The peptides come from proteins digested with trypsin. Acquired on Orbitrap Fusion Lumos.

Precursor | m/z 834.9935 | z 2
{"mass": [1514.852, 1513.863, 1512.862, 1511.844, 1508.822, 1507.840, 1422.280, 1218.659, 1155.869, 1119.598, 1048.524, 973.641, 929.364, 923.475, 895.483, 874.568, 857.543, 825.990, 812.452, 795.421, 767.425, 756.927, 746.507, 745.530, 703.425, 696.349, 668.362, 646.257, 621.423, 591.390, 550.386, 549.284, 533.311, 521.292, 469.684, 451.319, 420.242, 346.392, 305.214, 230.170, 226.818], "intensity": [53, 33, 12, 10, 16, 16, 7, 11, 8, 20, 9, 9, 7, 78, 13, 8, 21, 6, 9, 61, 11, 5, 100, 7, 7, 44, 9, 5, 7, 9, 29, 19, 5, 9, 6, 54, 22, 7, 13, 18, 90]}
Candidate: [TMTpro]-DQ[Deamidated]FVQPVVK[TMTpro]
P(correct): 99%
Other possibilities: nothing close
Modified residues: a TMTpro tag on the N-terminus, deamidation on Q2 and a TMTpro tag on K9 | Bond coverage: 7 of 8 | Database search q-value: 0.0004 | Order taken from the database: P6-V7
Peak assignments: 305.214 whole tag | 420.242 b1 | 451.319 y1 | 521.292 a2 | 549.284 b2 | 550.386 y2 | 668.362 a3 | 696.349 b3 | 746.507 y4 | 767.425 a4 | 795.421 b4 | 825.990 prec-H2O++ | 857.543 y5-NH3 | 874.568 y5 | 895.483 a5 | 923.475 b5 | 973.641 y6 | 1119.598 b7 | 1218.659 b8